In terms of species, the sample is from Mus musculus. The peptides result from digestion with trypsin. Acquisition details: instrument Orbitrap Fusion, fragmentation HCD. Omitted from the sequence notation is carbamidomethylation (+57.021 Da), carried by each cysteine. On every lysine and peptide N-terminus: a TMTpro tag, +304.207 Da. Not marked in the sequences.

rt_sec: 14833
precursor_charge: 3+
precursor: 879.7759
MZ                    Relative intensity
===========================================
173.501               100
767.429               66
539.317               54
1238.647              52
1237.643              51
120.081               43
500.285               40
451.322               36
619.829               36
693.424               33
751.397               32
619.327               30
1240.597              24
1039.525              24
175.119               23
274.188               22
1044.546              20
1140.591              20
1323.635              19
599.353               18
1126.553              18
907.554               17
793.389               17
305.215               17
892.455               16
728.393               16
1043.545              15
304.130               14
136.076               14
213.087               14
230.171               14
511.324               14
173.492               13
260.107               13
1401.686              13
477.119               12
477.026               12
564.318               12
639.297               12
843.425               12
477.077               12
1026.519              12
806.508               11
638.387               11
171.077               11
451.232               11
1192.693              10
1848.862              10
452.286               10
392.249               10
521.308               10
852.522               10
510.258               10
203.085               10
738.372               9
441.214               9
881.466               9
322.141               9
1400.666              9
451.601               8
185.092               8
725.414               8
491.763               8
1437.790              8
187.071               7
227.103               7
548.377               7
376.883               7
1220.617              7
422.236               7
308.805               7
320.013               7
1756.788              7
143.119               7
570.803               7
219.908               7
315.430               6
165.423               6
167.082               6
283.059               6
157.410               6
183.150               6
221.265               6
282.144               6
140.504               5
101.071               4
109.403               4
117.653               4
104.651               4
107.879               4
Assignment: SFPDQFSTGEPPSLDEVPEVR
Match confidence: very high, 99%
Molecular formula: C111[13C]7H178N26[15N]2O40; Intensity explained: 41%; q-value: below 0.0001
Peak labels: 101.071 Q immonium; 120.081 F immonium; 175.119 y1; 274.188 y2; 282.144 internal PPS; 305.215 tag ion; 392.249 b1; 500.285 y4; 510.258 internal PPSLD; 511.324 a2; 521.308 b2-18; 539.317 b2; 570.803 y10(2+); 599.353 y5; 619.327 y11(2+); 619.829 y11(2+) iso1; 639.297 internal PPSLDE; 728.393 y6; 751.397 b4; 843.425 y7; 1026.519 b6; 1043.545 y9; 1140.591 y10; 1220.617 y11-17; 1237.643 y11; 1238.647 y11 iso1; 1400.666 b10